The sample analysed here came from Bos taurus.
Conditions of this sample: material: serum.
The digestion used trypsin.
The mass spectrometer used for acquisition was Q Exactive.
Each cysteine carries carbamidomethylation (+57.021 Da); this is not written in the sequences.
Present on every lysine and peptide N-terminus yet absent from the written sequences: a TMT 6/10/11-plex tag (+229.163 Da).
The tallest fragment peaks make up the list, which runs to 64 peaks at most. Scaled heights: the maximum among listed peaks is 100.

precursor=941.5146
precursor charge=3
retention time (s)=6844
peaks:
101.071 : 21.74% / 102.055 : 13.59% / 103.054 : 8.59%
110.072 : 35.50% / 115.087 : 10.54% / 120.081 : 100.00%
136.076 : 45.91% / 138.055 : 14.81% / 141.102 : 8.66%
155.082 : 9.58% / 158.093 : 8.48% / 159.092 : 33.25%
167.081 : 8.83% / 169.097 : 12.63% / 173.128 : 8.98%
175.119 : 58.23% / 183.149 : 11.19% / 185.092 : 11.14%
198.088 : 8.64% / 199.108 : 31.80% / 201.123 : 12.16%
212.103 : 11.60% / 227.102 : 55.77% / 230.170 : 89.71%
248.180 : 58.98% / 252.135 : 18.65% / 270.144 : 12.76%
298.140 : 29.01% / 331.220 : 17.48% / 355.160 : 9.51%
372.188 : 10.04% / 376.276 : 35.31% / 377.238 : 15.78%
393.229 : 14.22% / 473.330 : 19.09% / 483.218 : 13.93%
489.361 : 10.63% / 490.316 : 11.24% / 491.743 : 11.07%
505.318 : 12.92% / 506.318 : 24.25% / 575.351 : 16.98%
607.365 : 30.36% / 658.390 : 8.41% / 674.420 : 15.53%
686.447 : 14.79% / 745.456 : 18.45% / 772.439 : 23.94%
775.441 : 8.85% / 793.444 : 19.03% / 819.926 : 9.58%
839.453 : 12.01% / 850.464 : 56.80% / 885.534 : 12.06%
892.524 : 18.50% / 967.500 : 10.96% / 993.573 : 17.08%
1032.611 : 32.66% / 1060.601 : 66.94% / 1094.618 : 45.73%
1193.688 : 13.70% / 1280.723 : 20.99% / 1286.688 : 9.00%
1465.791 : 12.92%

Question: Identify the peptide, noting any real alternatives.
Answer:
- YLTWGPLPEAGQSVTTFAVTSVLR (99%)

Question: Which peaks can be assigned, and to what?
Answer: {"101.071": "Imm-Q", "102.055": "Imm-E", "120.081": "Imm-F", "136.076": "Imm-Y", "155.082": "internal GP", "158.093": "y1-NH3", "159.092": "Imm-W", "173.128": "internal VT-CO", "175.119": "y1", "199.108": "internal PE-CO", "201.123": "internal VT", "227.102": "internal PE", "230.170": "whole tag", "298.140": "internal PEA", "355.160": "internal PEAG", "372.188": "internal GQSV", "393.229": "b1", "483.218": "internal PEAGQ", "506.318": "b2", "575.351": "y5", "607.365": "b3", "674.420": "y6", "745.456": "y7", "775.441": "b4-H2O", "793.444": "b4", "850.464": "b5", "892.524": "y8", "993.573": "y9", "1032.611": "a7", "1060.601": "b7", "1094.618": "y10", "1193.688": "y11", "1280.723": "y12", "1286.688": "b9", "1465.791": "y14"}

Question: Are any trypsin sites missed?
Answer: No missed sites.

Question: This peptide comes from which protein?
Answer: Ig-like domain-containing protein (A5D7Q2), residues 410 to 433; number of other genes with the same peptide: 1.

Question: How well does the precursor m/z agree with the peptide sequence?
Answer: The m/z calculates to 941.5145, so the error is +0.1 ppm.

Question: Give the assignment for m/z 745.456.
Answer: m/z 745.456 corresponds to y7, i.e. the last 7 residues (AVTSVLR), charge 1+.